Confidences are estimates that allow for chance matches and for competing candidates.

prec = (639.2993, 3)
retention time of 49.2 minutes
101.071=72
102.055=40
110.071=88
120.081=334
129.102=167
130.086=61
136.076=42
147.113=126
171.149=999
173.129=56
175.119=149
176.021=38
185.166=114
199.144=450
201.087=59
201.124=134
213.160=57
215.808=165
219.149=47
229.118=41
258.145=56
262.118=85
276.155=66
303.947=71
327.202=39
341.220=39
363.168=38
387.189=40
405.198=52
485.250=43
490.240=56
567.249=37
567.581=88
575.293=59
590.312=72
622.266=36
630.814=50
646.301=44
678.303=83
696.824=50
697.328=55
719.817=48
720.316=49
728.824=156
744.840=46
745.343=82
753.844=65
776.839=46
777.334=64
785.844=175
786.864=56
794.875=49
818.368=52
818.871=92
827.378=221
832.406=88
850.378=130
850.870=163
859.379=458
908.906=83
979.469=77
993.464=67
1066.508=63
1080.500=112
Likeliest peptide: VVFNTM[Oxidation]QSGQW[Dioxidation]GKEEK
Confidence: highly likely
Modifications: oxidation on M6 and dioxidation on W11 | Molecular formula: C82H126N22O29S | Calculated mass: 1914.8782 Da | Error: -1.1 ppm | Share of listed intensity explained: 69% | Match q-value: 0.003 | Protein match: Galectin-4 (Lgals4, Q8K419) | Organism: Mus musculus | Observed mass: 1914.876 Da | Order not fixed by the main ion series: M6-Q7, G9-W11, G12-K13
Ion assignments:
101.07 → Imm-Q
102.06 → Imm-E
120.08 → Imm-F
129.10 → y1-H2O
130.09 → y1-NH3
147.11 → y1
171.15 → a2
199.14 → b2
258.15 → y2-H2O
262.12 → internal FN
276.16 → y2
363.17 → internal FNT
387.19 → y3-H2O
405.20 → y3
590.31 → y5
646.30 → y11-CH4SO++
678.30 → y11++
696.82 → y12-CH4SO++
697.33 → y12-CH4SO++ isotope
719.82 → y12-H2O++
720.32 → y12-NH3++
728.82 → y12++
753.84 → y13-CH4SO++
776.84 → y13-H2O++
777.33 → y13-NH3++
785.84 → y13++
827.38 → y14-CH4SO++
850.38 → y14-H2O++
850.87 → y14-NH3++
859.38 → y14++
908.91 → y15++
993.46 → y8
1080.50 → y9

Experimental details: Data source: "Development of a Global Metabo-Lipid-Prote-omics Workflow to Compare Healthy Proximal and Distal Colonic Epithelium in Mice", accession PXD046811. Organism: Mus musculus. The sample: genotype: wild type; health: healthy. Protease used: trypsin. Mass spectrometer Q Exactive HF-X, fragmentation HCD.